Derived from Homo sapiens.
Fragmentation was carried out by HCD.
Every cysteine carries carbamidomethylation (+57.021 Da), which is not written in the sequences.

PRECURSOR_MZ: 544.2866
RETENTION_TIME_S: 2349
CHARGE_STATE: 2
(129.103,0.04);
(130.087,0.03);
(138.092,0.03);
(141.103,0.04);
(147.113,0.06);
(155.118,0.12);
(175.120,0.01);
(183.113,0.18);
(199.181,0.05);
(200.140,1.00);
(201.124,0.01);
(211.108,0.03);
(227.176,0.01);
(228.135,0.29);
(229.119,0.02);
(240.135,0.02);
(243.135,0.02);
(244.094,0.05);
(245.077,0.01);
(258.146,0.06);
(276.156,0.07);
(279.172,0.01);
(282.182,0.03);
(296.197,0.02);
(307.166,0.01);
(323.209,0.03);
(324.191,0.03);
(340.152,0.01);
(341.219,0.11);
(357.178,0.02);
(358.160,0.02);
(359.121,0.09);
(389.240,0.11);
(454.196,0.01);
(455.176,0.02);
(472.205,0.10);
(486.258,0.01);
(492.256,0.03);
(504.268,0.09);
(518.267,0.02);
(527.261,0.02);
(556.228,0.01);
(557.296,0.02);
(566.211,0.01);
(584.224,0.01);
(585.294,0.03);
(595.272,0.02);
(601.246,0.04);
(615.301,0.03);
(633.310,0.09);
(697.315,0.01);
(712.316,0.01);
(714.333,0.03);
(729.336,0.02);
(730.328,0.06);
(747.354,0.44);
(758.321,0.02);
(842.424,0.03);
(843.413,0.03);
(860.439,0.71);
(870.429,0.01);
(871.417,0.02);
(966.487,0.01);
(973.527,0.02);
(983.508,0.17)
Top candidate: NLLNEDLEK
How sure: firm
Theoretical neutral mass: 1086.5557 Da
Intensity explained: 79%
Protein: Protein kinase C and casein kinase substrate in neurons protein 1 (PACSIN1, Q9BY11)
Position in protein: 104-112
Species: Homo sapiens
Observed mass: 1086.559 Da
Order not fixed by the main ion series: none
Peak labels:
- y1-H2O, 129.103
- y1-NH3, 130.087
- y1, 147.113
- internal LL-CO, 199.181
- a2, 200.140
- internal DL-CO, 201.124
- b2-NH3, 211.108
- internal LL, 227.176
- b2, 228.135
- internal DL, 229.119
- internal LE, 243.135
- internal NE, 244.094
- internal ED, 245.077
- y2-H2O, 258.146
- y2, 276.156
- b3-H2O, 323.209
- b3-NH3, 324.191
- internal EDL-H2O, 340.152
- b3, 341.219
- internal LNE, 357.178
- internal EDL, 358.160
- internal NED, 359.121
- y3, 389.240
- internal LNED, 472.205
- y4-H2O, 486.258
- y4, 504.268
- y5-H2O, 615.301
- y5, 633.310
- y6-H2O, 729.336
- y6-NH3, 730.328
- y6, 747.354
- y7-H2O, 842.424
- y7-NH3, 843.413
- y7, 860.439
- y8, 973.527